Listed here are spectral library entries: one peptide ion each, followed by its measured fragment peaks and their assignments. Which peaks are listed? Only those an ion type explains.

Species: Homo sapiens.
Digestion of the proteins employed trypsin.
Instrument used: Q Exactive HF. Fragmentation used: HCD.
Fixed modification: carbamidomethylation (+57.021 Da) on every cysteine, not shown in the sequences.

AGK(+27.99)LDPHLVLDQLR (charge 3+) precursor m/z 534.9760
129.067:29.4% <b2>|175.120:24.7% <y1>|257.158:5.4% <a3>|285.157:68.8% <b3>|288.205:7.2% <y2>|348.205:15.9% <int(PHL)>|374.193:9.4% <b7++>|385.208:13.4% <int(K(+27.99)LD)>|
416.264:32.1% <y3>|463.229:7.8% <int(LDPH)>|488.296:5.9% <y8-H2O++>|497.298:53.6% <y8++>|513.270:11.1% <b5>|528.298:4.7% <b10-NH3++>|531.289:16.5% <y4>|545.823:100.0% <y9++>|
644.378:44.1% <y5>|659.874:8.1% <y11++>|660.373:8.4% <y11++ iso1>|675.383:6.9% <int(PHLVLD)>|737.915:13.0% <y12++>|743.446:91.2% <y6>|766.444:18.0% <y13++>|856.533:96.5% <y7>|
993.593:9.5% <y8>|1090.625:17.2% <y9>
Confidence: 90%

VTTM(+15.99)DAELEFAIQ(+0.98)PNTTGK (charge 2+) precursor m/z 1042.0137
147.113:5.6% <y1>|183.114:4.3% <b2-H2O>|201.125:4.6% <b2>|204.135:7.2% <y2>|249.092:6.3% <int(TM(+15.99))>|263.073:5.3% <int(M(+15.99)D)>|305.183:10.1% <y3>|334.108:4.8% <int(M(+15.99)DA)>|
364.118:11.7% <int(TM(+15.99)D)>|406.235:9.2% <y4>|435.158:6.2% <int(TM(+15.99)DA)>|463.154:4.4% <int(M(+15.99)DAE)>|520.274:4.7% <y5>|564.222:11.0% <b5>|599.310:8.2% <y6-H2O>|600.296:11.5% <y6-NH3>|
617.329:100.0% <y6>|635.279:5.7% <b6>|700.313:5.0% <b7-CH4SO>|728.359:24.6% <y7-H2O>|746.366:41.4% <y7>|764.325:10.2% <b7>|859.450:28.5% <y8>|877.404:7.5% <b8>|
930.492:30.2% <y9>|1006.442:9.1% <b9>|1033.005:5.5% <p-H2O++>|1033.497:8.7% <p-NH3++>|1077.563:36.7% <y10>|1188.576:6.5% <y11-H2O>|1206.612:31.7% <y11>|1224.553:5.5% <b11>|
1319.691:26.3% <y12>|1448.708:16.0% <y13>|1519.738:7.6% <y14>|1634.762:8.5% <y15>
Confidence: 98%